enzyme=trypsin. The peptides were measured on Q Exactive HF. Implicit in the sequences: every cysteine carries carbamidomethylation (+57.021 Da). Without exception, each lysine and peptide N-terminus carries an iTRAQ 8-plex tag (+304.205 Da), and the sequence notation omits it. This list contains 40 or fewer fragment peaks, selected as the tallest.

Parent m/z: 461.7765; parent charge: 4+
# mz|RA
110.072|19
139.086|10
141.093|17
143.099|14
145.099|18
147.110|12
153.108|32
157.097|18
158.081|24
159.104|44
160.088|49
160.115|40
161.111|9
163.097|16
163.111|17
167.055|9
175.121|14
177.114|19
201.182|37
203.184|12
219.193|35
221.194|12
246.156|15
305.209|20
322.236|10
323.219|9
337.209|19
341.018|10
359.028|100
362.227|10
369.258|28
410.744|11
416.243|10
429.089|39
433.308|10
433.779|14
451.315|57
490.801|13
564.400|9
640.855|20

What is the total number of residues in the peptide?
The peptide is 8 residues long.

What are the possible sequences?
* KENQGDIK 0.90

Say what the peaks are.
y1 451.315 | y2 564.400 | b1^2 369.258 | b2^2 433.779 | b3^2 490.801 | b6^2 640.855 | y1-H2O 433.308 | intact tag 305.209

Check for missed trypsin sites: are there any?
Yes, 1; the enzyme did not cut after K1.